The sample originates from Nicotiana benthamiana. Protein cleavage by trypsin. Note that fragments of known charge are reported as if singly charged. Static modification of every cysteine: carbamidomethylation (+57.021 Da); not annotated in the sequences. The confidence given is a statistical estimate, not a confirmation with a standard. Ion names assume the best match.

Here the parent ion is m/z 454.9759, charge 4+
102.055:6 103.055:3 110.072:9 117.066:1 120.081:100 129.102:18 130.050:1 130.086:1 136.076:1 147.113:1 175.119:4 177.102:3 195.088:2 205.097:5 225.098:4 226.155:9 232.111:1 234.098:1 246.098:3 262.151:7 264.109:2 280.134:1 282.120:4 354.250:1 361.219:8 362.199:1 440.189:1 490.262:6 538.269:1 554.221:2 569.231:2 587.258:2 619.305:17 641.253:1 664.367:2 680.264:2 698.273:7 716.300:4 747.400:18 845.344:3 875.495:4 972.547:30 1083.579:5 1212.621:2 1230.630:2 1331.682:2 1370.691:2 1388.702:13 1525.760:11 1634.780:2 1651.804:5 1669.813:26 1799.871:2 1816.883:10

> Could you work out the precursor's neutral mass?
1815.874 Da, which is the difference m/z − 1.00728 multiplied by 4.

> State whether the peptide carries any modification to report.
No.

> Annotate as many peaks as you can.
175.119,y(1) +R
262.151,y(2) +S
361.219,y(3) +V
490.262,y(4) +E
619.305,y(5) +E
747.400,y(6) +K
875.495,y(7) +K
972.547,y(8) +P
1230.630,y(10) +EE
1331.682,y(11) +T
1388.702,y(12) +G
1525.760,y(13) +H
538.269,y(14)+++ +S
1669.813,y(15) +G
205.097,b(2) +FG
587.258,b(6)
716.300,b(7) +E
845.344,b(8) +E
1083.579,y(9)-H2O
1212.621,y(10)-H2O
1370.691,y(12)-H2O
1651.804,y(15)-H2O
177.102,a(2)
1816.883,parent
195.088,internal HG
225.098,internal SH
226.155,internal PK
264.109,internal GSH-H2O
282.120,internal GSH
354.250,internal PKK
102.055,immonium E
110.072,immonium H
120.081,immonium F

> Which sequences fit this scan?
{"FGSHGTEEPKKEEVSR": 0.99}